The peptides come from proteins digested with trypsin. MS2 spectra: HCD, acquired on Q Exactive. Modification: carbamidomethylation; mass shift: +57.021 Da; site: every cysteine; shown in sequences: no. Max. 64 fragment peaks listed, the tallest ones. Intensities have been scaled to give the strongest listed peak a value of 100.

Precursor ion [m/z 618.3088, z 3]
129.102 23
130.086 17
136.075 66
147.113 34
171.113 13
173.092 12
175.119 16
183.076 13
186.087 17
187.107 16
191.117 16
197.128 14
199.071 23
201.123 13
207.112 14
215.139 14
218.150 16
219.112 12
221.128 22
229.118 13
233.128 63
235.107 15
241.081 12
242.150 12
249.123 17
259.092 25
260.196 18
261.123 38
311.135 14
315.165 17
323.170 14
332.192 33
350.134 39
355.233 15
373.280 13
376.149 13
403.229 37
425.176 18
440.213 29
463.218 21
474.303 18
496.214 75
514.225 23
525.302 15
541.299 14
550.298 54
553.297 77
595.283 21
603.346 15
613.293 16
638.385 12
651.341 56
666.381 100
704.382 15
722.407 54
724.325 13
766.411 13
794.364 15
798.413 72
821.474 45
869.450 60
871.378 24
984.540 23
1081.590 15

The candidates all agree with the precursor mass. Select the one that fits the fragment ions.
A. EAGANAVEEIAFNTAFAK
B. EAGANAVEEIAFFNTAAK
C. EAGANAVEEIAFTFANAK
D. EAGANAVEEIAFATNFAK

Option C, EAGANAVEEIAFTFANAK.

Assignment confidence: near certain
Assigned peaks:
129.102 → y(1)-H2O
130.086 → y(1)-NH3
147.113 → y(1)
173.092 → a(2)
183.076 → b(2)-H2O
201.123 → y(2)-NH3
218.150 → y(2)
311.135 → b(4)-H2O
315.165 → y(3)-NH3
332.192 → y(3)
403.229 → y(4)
425.176 → b(5)-H2O
496.214 → b(6)-H2O
514.225 → b(6)
550.298 → y(5)
595.283 → b(7)-H2O
613.293 → b(7)
651.341 → y(6)
724.325 → b(8)-H2O
798.413 → y(7)
869.450 → y(8)
871.378 → b(9)